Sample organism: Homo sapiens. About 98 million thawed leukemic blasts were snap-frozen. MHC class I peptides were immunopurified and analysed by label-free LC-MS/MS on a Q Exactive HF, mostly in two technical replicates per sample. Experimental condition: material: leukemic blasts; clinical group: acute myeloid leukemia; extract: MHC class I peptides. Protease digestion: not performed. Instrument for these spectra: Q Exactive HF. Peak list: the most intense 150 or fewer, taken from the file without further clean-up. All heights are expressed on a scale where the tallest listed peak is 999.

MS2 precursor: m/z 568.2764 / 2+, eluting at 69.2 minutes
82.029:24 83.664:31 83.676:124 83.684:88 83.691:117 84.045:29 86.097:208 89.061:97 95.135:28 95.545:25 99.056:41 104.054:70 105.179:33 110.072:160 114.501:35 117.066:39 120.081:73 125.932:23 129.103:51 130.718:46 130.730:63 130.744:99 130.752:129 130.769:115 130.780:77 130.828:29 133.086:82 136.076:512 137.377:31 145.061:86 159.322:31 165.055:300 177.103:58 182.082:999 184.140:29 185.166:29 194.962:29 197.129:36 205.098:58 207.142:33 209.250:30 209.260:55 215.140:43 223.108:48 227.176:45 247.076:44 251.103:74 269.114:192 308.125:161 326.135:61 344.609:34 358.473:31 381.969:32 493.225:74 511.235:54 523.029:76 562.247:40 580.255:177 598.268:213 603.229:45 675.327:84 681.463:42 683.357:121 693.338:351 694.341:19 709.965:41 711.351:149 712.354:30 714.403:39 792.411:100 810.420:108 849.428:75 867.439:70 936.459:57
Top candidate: ELMHSIVGSY
Estimated probability: 0.99
Modified residues: none; Chemical formula: C50H78N12O16S; Calculated monoisotopic mass: 1134.5379 Da; Mass error: +0.3 ppm; Cleavages seen: 6 of 9; Protein: Centrosomal protein CEP57L1 (CEP57L1, Q8IYX8); Location: 4-13; Organism: Homo sapiens; Observed mass: 1134.538 Da
Explained peaks:
84.045	E-H2O immonium
86.097	L/I immonium
104.054	M immonium
110.072	H immonium
117.066	internal-GS-CO
136.076	Y immonium
145.061	internal-GS
182.082	y1+
215.140	a2+
251.103	y2-H2O+
269.114	y2+
308.125	y3-H2O+
326.135	y3+
493.225	b4-H2O+
511.235	b4+
580.255	b5-H2O+
598.268	b5+
683.357	a6+
693.338	b6-H2O+
694.341	b6-H2O+ isotope
711.351	b6+
712.354	b6+ isotope
792.411	b7-H2O+
810.420	b7+
849.428	b8-H2O+
867.439	b8+
936.459	b9-H2O+